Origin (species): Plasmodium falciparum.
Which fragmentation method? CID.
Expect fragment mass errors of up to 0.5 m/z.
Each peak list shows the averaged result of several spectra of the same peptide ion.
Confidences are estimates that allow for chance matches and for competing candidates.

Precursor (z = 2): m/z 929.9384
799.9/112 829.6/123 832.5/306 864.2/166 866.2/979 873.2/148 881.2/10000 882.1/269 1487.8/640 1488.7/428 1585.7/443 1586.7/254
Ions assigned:
- 1585.7: b14
- 1487.8: b14-98
- 881.2: precursor-98^2
- 1488.7: b14-98 M+1
Hits:
- IFVGNISSS[Phospho]AREEDVR - less likely
- IFVGNISS[Phospho]SAREEDVR - less likely
- IFVGNIS[Phospho]SSAREEDVR - less likely